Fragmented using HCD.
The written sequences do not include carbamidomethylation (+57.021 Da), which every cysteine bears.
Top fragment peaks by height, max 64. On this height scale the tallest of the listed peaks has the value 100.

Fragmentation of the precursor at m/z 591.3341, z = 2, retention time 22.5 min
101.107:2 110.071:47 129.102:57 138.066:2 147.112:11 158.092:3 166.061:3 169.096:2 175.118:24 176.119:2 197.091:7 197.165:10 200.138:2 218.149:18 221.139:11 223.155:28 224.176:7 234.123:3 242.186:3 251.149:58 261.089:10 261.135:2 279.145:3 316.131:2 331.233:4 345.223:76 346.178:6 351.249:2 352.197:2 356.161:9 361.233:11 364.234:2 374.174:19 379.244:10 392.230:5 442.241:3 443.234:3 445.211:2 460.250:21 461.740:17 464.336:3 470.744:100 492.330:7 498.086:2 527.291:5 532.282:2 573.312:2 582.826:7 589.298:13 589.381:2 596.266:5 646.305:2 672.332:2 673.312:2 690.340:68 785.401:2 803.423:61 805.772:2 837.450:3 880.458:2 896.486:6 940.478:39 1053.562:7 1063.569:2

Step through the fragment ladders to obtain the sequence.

The neutral mass calculated from the precursor m/z 591.3341 and charge 2+ is 1180.654 Da.

The y ions, taken from the C-terminus, build up from water plus a proton (19.018):
y1 175.118: +156.100 = R
y3 345.223: +170.105 = a gap (could be A + V, or G + L/I, in either order)
y4 460.250: +115.027 = a gap consistent with D
y5 589.298: +129.048 = E
y6 690.340: +101.042 = T
y7 803.423: +113.083 = L/I
y8 940.478: +137.055 = H
y9 1053.562: +113.084 = L/I
From the end of the y ladder to the whole peptide (MH+): 128.10 = K

The b ions, taken from the N-terminus, build up from a proton (1.007):
b2 242.186: +241.179 = a gap (could be K + L/I, in either order)
b3 379.244: +137.058 = H
b4 492.330: +113.086 = L/I
b ion 837.450: +345.120 = residues not identified by this step
Final b -> MH+ less water: 326.20 = residues not identified by this step

Reading, N- to C-terminus: KLHLTE<115.027><170.105>R (unresolved stretches are given as masses). L stands for leucine or isoleucine, which have the same mass.

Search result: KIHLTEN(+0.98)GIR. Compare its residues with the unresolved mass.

Gap 115.027 -> N(+0.98) (115.027)
Gap 170.105 -> GI (170.106)
Its calculated mass is 1180.656 Da, and the precursor gives 1180.654.

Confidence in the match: firm
Matched peaks:
- y1, 175.118
- y3, 345.223
- y4, 460.250
- y5, 589.298
- y6, 690.340
- y7, 803.423
- y8, 940.478
- y8^2, 470.744
- y9, 1053.562
- y9^2, 527.291
- b2, 242.186
- b3, 379.244
- b4, 492.330
- b7, 837.450
- y1-NH3, 158.092
- y4-H2O, 442.241
- y6-H2O, 672.332
- y6-NH3, 673.312
- y8-H2O^2, 461.740
- b2-H2O, 224.176
- b3-H2O, 361.233
- a1, 101.107
- a3, 351.249
- a4, 464.336
- precursor-NH3^2, 582.826
- int(IH-CO), 223.155
- int(IH), 251.149
- int(HLT), 352.197
- int(IHL), 364.234
- H immonium, 110.071